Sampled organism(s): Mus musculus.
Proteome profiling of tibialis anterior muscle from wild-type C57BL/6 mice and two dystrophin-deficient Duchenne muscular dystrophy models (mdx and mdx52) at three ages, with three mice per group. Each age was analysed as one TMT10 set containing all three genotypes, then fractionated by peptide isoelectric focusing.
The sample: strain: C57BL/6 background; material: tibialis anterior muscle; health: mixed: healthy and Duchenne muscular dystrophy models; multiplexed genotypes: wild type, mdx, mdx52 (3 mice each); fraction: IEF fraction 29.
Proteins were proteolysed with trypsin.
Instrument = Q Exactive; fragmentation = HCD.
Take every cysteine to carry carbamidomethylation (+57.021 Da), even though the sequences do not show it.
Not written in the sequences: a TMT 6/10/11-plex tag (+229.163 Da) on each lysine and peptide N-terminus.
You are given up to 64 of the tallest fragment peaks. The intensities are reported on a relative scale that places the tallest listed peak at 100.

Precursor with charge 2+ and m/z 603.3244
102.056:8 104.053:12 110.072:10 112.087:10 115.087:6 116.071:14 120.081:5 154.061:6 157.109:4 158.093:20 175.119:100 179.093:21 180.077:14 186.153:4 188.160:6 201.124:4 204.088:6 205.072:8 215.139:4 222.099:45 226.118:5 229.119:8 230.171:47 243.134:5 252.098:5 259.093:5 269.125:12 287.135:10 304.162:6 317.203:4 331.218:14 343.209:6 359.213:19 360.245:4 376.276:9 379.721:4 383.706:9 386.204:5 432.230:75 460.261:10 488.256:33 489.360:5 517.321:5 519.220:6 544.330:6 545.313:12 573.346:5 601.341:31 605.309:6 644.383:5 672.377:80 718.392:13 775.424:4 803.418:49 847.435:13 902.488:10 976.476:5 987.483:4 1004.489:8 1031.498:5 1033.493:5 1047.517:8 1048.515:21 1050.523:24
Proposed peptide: EQ(deam)LAMVER - confident
PTMs: deamidation on Q2 | Precursor error: +1.5 ppm | Intensity explained: 57% | Bond coverage: 7 of 7 | Order not fixed by the main ion series: none
What each peak is:
102.056 → imm E
104.053 → imm M
112.087 → imm R-NH3
157.109 → y1-H2O
158.093 → y1-NH3
175.119 → y1
201.124 → VE-CO internal
215.139 → Q(deam)L-CO internal
229.119 → VE internal
230.171 → intact tag
243.134 → Q(deam)L internal
287.135 → y2-NH3
304.162 → y2
331.218 → a1
359.213 → b1
386.204 → y3-NH3
460.261 → a2
488.256 → b2
573.346 → a3
601.341 → b3
605.309 → y5
644.383 → a4
672.377 → b4
718.392 → y6
775.424 → a5
803.418 → b5
847.435 → y7
902.488 → b6